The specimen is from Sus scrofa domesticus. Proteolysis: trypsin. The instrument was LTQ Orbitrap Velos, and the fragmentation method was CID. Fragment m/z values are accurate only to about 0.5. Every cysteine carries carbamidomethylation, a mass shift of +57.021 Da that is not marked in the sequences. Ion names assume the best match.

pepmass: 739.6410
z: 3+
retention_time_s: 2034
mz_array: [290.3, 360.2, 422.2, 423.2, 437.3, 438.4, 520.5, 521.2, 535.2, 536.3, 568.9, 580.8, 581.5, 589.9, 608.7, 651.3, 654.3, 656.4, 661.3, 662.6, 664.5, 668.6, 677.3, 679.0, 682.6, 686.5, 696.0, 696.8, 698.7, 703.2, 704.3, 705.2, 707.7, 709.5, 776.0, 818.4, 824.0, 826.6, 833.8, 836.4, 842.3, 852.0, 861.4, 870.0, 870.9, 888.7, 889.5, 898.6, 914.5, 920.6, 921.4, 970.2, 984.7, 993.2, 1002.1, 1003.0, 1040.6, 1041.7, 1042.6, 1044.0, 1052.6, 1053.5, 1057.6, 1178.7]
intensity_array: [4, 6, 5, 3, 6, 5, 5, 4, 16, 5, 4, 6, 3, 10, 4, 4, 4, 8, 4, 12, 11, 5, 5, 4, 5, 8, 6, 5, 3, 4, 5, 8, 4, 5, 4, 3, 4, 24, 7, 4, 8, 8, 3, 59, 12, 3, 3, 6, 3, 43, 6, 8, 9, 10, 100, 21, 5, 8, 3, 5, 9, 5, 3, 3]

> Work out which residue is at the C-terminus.
That is arginine (R).

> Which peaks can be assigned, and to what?
360.2 b3-18, 422.2 y3, 535.2 y4, 536.3 y4 iso1, 662.6 y17-18(3+) or y17-17(3+), 664.5 y5, 776.0 y13(2+), 826.6 y14(2+), 836.4 y7, 842.3 b15(2+), 870.0 y15(2+), 898.6 b16(2+), 920.6 y16(2+), 993.2 y17-18(2+), 1002.1 y17(2+), 1052.6 y18(2+)

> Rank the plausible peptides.
* LTYTSTDEHDAM(+15.99)DGELSCR, almost certain, 99%